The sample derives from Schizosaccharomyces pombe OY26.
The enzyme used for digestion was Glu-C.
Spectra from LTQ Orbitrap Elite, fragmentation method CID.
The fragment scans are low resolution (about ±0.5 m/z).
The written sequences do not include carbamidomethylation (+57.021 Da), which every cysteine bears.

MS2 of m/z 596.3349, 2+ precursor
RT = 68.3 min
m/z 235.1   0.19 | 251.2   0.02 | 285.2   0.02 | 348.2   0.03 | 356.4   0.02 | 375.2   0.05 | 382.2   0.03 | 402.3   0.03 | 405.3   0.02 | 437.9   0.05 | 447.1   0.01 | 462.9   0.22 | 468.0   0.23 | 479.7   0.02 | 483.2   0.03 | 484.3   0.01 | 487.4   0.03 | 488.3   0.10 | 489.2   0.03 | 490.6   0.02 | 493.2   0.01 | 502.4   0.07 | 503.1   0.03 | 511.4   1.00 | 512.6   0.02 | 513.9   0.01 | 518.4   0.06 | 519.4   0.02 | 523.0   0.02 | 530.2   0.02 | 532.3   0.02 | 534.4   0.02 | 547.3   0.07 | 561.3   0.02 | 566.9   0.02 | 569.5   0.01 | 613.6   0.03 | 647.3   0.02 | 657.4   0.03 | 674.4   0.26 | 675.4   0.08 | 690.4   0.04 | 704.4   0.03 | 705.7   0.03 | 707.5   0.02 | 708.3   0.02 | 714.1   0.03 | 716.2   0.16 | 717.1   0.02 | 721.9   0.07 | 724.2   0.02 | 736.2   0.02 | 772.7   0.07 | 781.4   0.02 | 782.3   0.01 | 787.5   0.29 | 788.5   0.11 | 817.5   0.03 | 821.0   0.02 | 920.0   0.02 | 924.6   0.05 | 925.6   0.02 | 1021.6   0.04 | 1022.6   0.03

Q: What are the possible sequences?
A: VAPHLWLRAE
Certainty: 0.99
Competing matches: nothing close

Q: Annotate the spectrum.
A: y8^2 (511.4), y6 (787.5), y5 (674.4), y7^2 (462.9), y6+i (788.5), y4 (488.3), y5+i (675.4), b5 (518.4), y3 (375.2), y7 (924.6), y8 (1021.6), b6 (704.4), y5-NH3 (657.4), b7 (817.5), y8+i (1022.6), y4+i (489.2), y7+i (925.6), b5+i (519.4)